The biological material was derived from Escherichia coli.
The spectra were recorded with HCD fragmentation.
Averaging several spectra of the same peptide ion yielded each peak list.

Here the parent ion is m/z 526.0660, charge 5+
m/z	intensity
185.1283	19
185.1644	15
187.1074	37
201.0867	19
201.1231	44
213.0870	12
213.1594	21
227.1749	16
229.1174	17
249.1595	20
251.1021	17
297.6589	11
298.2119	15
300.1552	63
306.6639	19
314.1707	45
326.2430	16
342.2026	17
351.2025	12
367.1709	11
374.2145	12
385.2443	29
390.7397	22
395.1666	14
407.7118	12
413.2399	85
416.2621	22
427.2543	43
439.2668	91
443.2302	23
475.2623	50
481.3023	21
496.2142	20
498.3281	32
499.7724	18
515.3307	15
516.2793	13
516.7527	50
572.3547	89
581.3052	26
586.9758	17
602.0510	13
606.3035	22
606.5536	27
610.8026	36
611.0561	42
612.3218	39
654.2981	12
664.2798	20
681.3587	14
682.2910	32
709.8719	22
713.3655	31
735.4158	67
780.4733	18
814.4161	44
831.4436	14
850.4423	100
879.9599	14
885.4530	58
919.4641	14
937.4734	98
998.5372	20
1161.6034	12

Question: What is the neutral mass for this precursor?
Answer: It is 2625.294 Da, since (m/z − 1.00728) × 5 gives that value.

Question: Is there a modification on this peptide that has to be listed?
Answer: Negative.

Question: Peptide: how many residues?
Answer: It has 24 residues.

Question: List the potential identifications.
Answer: SVAGEHTWPDKGSLYIATTHTQAR - very high

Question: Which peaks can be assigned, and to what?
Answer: 374.2145: y3, 475.2623: y4, 612.3218: y5, 306.6639: y5++, 713.3655: y6, 814.4161: y7, 407.7118: y7++, 885.4530: y8, 443.2302: y8++, 998.5372: y9, 499.7724: y9++, 1161.6034: y10, 581.3052: y10++, 681.3587: y12++, 709.8719: y13++, 516.2793: y14+++, 879.9599: y16++, 586.9758: y16+++, 187.1074: b2, 297.6589: y5-H2O++, 367.1709: internal HTQ, 395.1666: internal AGEH

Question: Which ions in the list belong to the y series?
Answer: y3, y4, y5, y6, y7, y8, y9, y10, y12, y13, y14 and y16.